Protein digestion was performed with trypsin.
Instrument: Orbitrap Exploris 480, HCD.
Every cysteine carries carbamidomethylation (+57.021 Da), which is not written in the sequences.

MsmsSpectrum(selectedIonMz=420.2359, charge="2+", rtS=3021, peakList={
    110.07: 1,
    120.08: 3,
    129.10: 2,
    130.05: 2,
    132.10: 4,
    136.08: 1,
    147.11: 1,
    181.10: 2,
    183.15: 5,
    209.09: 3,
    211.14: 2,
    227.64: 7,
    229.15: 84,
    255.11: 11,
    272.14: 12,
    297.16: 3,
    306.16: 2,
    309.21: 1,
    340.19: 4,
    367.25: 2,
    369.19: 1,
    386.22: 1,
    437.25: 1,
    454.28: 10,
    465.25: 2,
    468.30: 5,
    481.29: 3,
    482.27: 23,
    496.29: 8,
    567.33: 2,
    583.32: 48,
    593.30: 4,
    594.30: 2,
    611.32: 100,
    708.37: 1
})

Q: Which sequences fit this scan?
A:
1. DRPIEPL, 98%

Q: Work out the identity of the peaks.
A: 132.10 (y1), 211.14 (y2-H2O), 229.15 (y2), 255.11 (b2-NH3), 272.14 (b2), 297.16 (b5-H2O++), 306.16 (b5++), 340.19 (y3-H2O), 367.25 (internal RPI), 369.19 (b3), 454.28 (a4), 465.25 (b4-NH3), 482.27 (b4), 496.29 (internal RPIE), 583.32 (a5), 593.30 (b5-H2O), 611.32 (b5), 708.37 (b6)

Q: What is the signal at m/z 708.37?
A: For m/z 708.37, the assignment is b6: the first 6 residues (DRPIEP), charge 1+.

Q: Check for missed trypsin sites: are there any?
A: None were missed.

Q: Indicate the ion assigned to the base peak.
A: Peak at m/z 611.32, assigned b5: the first 5 residues (DRPIE), charge 1+.

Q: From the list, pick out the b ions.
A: b2, b3, b4, b5 and b6.